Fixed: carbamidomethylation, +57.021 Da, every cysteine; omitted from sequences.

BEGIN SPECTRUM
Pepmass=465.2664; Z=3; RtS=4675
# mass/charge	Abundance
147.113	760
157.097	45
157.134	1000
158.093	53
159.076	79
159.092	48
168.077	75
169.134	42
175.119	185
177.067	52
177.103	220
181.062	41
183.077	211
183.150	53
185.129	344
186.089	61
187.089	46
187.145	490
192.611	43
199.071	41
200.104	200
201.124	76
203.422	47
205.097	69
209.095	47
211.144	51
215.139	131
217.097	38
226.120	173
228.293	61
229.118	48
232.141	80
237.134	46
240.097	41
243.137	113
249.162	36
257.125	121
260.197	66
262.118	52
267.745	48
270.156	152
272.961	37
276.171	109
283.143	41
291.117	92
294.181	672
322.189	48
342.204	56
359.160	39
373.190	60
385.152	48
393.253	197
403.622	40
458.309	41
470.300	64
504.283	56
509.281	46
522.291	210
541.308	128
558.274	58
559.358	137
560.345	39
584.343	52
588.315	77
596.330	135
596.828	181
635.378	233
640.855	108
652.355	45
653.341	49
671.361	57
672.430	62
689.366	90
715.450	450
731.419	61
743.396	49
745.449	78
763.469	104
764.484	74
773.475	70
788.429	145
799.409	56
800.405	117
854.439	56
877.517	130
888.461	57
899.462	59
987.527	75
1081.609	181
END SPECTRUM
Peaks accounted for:
147.11	y1 +K
294.18	y2 +F
393.25	y3 +V
522.29	y4 +E
635.38	y5 +L
763.47	y6 +K
877.52	y7 +N
1081.61	y9 +GF
541.31	y9(2+)
640.86	y11(2+) +AQ
185.13	b2 +LA
276.17	y2-H2O
504.28	y4-H2O
745.45	y6-H2O
596.33	y10-H2O(2+)
596.83	y10-NH3(2+)
157.13	a2
158.09	QG-CO internal
177.10	GF-CO internal
186.09	QG internal
200.10	AQ internal
201.12	EV-CO internal
205.10	GF internal
229.12	EV internal
257.13	AQG internal
262.12	FN internal
342.20	LEV internal
470.30	KLEV internal
Call: LAQGFNKLEVFK
P(correct): 0.99
Runners-up: none
Modified residues: none
Chemical formula: C66H104N16O17
Monoisotopic mass: 1392.7765 Da
Intensity explained: 53%
Backbone bonds with an ion: 10 of 11
Source protein: E1 ubiquitin-activating enzyme (A0A8R2AJ07)
Residues: 903-914
Protein's organism: Bombyx mori
Neutral mass: 1392.777 Da

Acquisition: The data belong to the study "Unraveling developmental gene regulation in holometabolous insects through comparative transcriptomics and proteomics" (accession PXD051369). The sample was prepared from Bombyx mori. Sample conditions: material: whole animal; time: egg, freshly laid (white); stage: egg. Protease: trypsin. Fragmentation: HCD; instrument: Orbitrap Exploris 480.